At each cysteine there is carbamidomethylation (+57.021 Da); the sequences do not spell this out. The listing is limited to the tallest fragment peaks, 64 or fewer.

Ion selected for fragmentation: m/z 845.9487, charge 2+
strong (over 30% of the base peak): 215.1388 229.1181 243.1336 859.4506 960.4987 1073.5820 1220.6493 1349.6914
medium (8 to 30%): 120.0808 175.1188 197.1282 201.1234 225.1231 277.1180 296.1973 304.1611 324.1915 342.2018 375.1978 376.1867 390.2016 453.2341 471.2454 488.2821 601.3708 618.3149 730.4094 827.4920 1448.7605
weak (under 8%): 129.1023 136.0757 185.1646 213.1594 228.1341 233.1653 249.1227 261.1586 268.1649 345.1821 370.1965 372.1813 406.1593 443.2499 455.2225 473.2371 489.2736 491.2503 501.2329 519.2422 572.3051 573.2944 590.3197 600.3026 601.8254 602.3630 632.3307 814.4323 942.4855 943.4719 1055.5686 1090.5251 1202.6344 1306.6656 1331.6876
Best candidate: ELVEFLTEEILAER
Chance of being right: 99%
Mods: none | Theoretical neutral mass: 1689.8825 Da | Precursor error: +0.2 ppm | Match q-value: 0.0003 | From protein: Complement component 1 Q subcomponent-binding protein, mitochondrial (PSYICH_LOCUS7990, A0A9P0CRZ9)
Fragment assignments: 175.1188 = y1 | 304.1611 = y2 | 375.1978 = y3 | 488.2821 = y4 | 601.3708 = y5 | 730.4094 = y6 | 859.4506 = y7 | 960.4987 = y8 | 1073.5820 = y9 | 1220.6493 = y10 | 1349.6914 = y11 | 1448.7605 = y12 | 243.1336 = b2 | 342.2018 = b3 | 471.2454 = b4 | 618.3149 = b5 | 1090.5251 = b9 | 942.4855 = y8-H2O | 1055.5686 = y9-H2O | 1202.6344 = y10-H2O | 601.8254 = y10-H2O++ | 1331.6876 = y11-H2O | 225.1231 = b2-H2O | 324.1915 = b3-H2O | 453.2341 = b4-H2O | 600.3026 = b5-H2O | 814.4323 = b7-H2O | 943.4719 = b8-H2O | 215.1388 = a2 | 443.2499 = a4 | 590.3197 = a5 | 185.1646 = int(LV-CO) | 201.1234 = int(VE-CO) | 213.1594 = int(LV) | 229.1181 = int(VE) | 233.1653 = int(FL-CO) | 249.1227 = int(EF-CO) | 261.1586 = int(FL) | 277.1180 = int(EF) | 376.1867 = int(VEF) | 390.2016 = int(EFL) | 489.2736 = int(LVEF) | 491.2503 = int(EFLT) | 120.0808 = imm. F

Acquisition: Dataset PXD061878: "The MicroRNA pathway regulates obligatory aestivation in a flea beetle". This one is from Psylliodes chrysocephalus. Sample conditions: material: whole body, adult females (pool of 4). The peptides result from digestion with trypsin. Measured on Q Exactive (HCD).